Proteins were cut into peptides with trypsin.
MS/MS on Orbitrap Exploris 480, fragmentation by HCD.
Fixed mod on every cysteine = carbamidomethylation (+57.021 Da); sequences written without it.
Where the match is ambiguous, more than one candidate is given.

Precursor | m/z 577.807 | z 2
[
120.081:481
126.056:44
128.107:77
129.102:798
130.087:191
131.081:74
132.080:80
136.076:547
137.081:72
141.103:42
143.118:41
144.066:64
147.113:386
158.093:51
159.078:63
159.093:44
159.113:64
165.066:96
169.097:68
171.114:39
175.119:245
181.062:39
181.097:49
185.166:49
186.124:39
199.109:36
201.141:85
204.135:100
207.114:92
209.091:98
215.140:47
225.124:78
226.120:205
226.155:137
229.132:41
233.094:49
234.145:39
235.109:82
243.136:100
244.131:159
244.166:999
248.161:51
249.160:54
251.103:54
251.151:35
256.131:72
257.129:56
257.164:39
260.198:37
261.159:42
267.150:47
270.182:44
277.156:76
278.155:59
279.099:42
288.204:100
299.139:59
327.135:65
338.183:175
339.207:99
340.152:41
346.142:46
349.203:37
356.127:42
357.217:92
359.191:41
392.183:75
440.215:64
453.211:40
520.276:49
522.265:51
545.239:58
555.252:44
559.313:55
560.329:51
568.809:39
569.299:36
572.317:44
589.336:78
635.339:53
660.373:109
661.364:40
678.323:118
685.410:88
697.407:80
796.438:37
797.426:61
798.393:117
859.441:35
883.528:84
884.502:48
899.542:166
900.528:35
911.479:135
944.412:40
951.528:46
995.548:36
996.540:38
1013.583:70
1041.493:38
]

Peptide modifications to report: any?
None to report.

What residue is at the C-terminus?
Lysine, written K.

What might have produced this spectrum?
1. DKLYYLDPK - 0.99

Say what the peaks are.
y1-H2O at 129.10, y1-NH3 at 130.09, Imm-Y at 136.08, Imm-Y 13C at 137.08, y1 at 147.11, b2-H2O at 226.12, y2-H2O at 226.16, b2 at 244.13, y2 at 244.17, b3-H2O at 339.21, b3 at 357.22, y3 at 359.19, internal-YLD at 392.18, internal-LYY at 440.22, b4 at 520.28, precursor-H2O²⁺ at 568.81, precursor-NH3²⁺ at 569.30, y5 at 635.34, b6 at 796.44, y6 at 798.39, y7 at 911.48

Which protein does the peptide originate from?
Very long-chain fatty acid transport protein (A0A8R2AME9), residues 655 to 663; the same sequence is also encoded elsewhere (other genes: 1).